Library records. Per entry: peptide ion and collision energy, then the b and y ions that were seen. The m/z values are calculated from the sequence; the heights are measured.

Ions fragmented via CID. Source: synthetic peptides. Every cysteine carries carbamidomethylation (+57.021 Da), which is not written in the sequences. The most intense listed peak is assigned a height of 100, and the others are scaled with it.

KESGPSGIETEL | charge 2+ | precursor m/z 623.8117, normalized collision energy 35
258.145	3	b2
261.145	5	y2
345.177	4	b3
362.192	15	y3
402.198	6	b4
443.219	2	b9^2
491.235	24	y4
493.743	7	b10^2
499.251	3	b5
558.264	100	b11^2
586.283	15	b6
604.319	5	y5
643.305	7	b7
661.340	6	y6
748.372	1	y7
756.389	58	b8
845.425	5	y8
885.431	42	b9
902.447	5	y9
986.479	29	b10
989.479	7	y10
1115.521	16	b11

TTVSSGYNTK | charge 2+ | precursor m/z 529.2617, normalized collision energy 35
203.103	28	b2
248.160	3	y2
302.171	6	b3
362.203	7	y3
389.203	10	b4
428.214	16	y8^2
476.235	4	b5
478.738	3	y9^2
582.288	32	y5
669.320	34	y6
696.320	2	b7
756.352	100	y7
810.363	1	b8
855.421	96	y8
911.411	2	b9
956.468	1	y9

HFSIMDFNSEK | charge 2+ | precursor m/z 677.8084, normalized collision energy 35
285.135	48	b2
363.187	2	y3
372.167	3	b3
477.230	2	y4
485.251	4	b4
540.234	1	b9^2
609.279	2	y10^2
616.291	5	b5
624.299	27	y5
731.318	19	b6
739.326	9	y6
870.366	23	y7
878.387	2	b7
983.450	17	y8
992.429	3	b8
1070.482	100	y9
1079.462	2	b9
1208.504	7	b10
1217.551	27	y10

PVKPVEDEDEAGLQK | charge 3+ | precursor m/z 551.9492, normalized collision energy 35
197.128	9	b2
261.176	2	b5^2
275.171	6	y2
323.182	1	y6^2
325.223	17	b3
380.695	3	y7^2
383.211	51	b7^2
388.255	7	y3
422.276	2	b4
445.277	49	y4
447.732	17	b8^2
502.730	9	y9^2
505.245	49	b9^2
516.314	74	y5
521.345	14	b5
567.251	3	y10^2
569.767	19	b10^2
605.285	13	b11^2
616.786	2	y11^2
633.796	4	b12^2
645.357	39	y6
650.387	21	b6
665.312	22	y12^2
690.338	8	b13^2
729.360	100	y13^2
754.367	12	b14^2
760.384	69	y7
765.414	11	b7
778.894	23	y14^2
889.426	22	y8
894.457	8	b8
1004.453	19	y9
1009.484	5	b9
1133.496	3	y10
1138.526	3	b10
1266.585	1	b12
1329.617	2	y12
1379.669	1	b13

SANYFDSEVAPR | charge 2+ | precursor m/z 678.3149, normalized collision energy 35
272.172	68	y2
273.119	12	b3
343.209	86	y3
436.183	35	b4
442.277	26	y4
542.259	3	y9^2
571.320	13	y5
583.251	21	b5
599.280	45	y10^2
634.799	2	y11^2
658.352	22	y6
698.278	11	b6
773.379	59	y7
785.310	4	b7
914.353	11	b8
920.447	100	y8
1013.421	53	b9
1083.510	23	y9
1084.458	89	b10
1181.511	3	b11
1197.553	4	y10

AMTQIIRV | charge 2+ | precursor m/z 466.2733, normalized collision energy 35
203.085	10	b2
274.187	30	y2
304.133	7	b3
365.235	43	y6^2
387.271	27	y3
407.734	100	b7^2
500.355	17	y4
545.275	20	b5
628.414	10	y5
658.359	17	b6
729.462	30	y6
814.460	13	b7

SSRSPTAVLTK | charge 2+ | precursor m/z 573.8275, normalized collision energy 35
248.160	30	y2
258.132	1	b5^2
331.172	5	b3
344.175	4	b7^2
361.245	29	y3
393.709	14	b8^2
408.745	1	y8^2
418.204	4	b4
450.251	11	b9^2
460.313	10	y4
486.795	4	y9^2
500.775	14	b10^2
515.257	7	b5
530.311	4	y10^2
531.350	5	y5
616.305	5	b6
632.398	2	y6
687.342	26	b7
729.451	9	y7
786.410	87	b8
816.483	14	y8
899.495	100	b9
972.584	3	y9
1000.542	41	b10

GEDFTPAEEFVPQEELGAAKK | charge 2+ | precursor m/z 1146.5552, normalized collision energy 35
474.303	2	y5
550.214	3	b5
587.388	3	y6
716.430	3	y7
787.907	1	y14^2
845.473	2	y8
847.347	2	b8
871.952	44	y16^2
922.475	8	y17^2
973.531	1	y9
976.389	2	b9
996.010	16	y18^2
1053.523	11	y19^2
1070.584	100	y10
1073.502	1	b20^2
1123.458	3	b10
1169.652	13	y11
1222.526	15	b11
1316.721	12	y12
1445.763	11	y13
1447.638	3	b13
1574.806	4	y14
1576.680	2	b14
1645.843	2	y15
1742.896	19	y16

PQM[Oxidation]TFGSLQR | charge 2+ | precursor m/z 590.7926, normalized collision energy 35
175.119	4	y1
226.119	38	b2
280.661	1	y5^2
303.178	6	y2
373.154	22	b3
404.719	3	y7^2
416.262	8	y3
474.202	8	b4
478.237	3	y8^2
503.294	12	y4
542.266	17	y9^2
560.315	67	y5
621.270	8	b5
678.292	3	b6
707.383	33	y6
765.324	1	b7
808.431	57	y7
878.408	1	b8
955.467	100	y8
1006.466	6	b9
1083.525	4	y9

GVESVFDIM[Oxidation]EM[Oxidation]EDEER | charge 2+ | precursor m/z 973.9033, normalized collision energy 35
286.140	1	b3
304.162	5	y2
373.172	6	b4
433.204	7	y3
472.240	11	b5
548.231	14	y4
619.309	6	b6
664.753	2	y10^2
677.274	18	y5
734.336	9	b7
738.287	11	y11^2
787.821	10	y12^2
824.309	24	y6
831.337	18	y13^2
847.420	33	b8
895.858	25	y14^2
945.393	8	y15^2
953.352	36	y7
994.455	10	b9
1100.387	80	y8
1123.498	10	b10
1213.471	31	y9
1270.533	12	b11
1328.498	74	y10
1399.576	10	b12
1475.567	100	y11
1514.603	10	b13
1574.635	7	y12
1643.645	9	b14
1661.667	4	y13
1772.688	8	b15

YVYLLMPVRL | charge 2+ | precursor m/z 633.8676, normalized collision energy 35
263.139	7	b2
288.203	4	y2
387.271	1	y3
426.202	13	b3
484.324	76	y4
502.802	37	y8^2
539.286	27	b4
552.336	1	y9^2
568.320	22	b9^2
615.365	100	y5
652.370	34	b5
728.449	35	y6
783.411	49	b6
841.533	11	y7
979.532	3	b8
1004.596	30	y8
1135.633	2	b9

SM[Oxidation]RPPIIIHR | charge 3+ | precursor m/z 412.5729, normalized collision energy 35
156.593	2	y2^2
175.119	19	y1
213.135	16	y3^2
235.075	4	b2
244.618	3	b4^2
269.677	29	y4^2
293.144	21	b5^2
312.178	32	y2
326.219	6	y5^2
349.686	40	b6^2
374.745	16	y6^2
391.176	100	b3
406.228	81	b7^2
423.271	8	y7^2
425.262	76	y3
462.770	4	b8^2
488.229	4	b4
501.322	36	y8^2
531.300	10	b9^2
538.346	74	y4
574.840	7	y9^2
651.430	6	y5
698.365	33	b6
811.449	11	b7

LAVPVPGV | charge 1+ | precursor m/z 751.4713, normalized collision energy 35
272.160	62	y3
284.197	1	b3
381.250	26	b4
468.282	100	y5
480.318	81	b5
567.350	10	y6
577.371	3	b6
634.392	10	b7
638.387	8	y7

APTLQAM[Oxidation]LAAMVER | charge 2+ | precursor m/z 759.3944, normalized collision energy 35
270.145	5	b3
304.162	12	y2
383.229	11	b4
403.230	19	y3
511.287	23	b5
534.270	39	y4
568.284	6	y10^2
582.325	13	b6
605.308	59	y5
624.826	23	y11^2
675.349	6	y12^2
676.345	53	y6
723.876	47	y13^2
729.360	16	b7
789.429	35	y7
842.444	16	b8
913.481	20	b9
936.464	40	y8
984.518	16	b10
1007.501	100	y9
1115.559	14	b11
1135.560	67	y10
1214.627	10	b12
1248.644	18	y11
1343.670	5	b13
1349.692	10	y12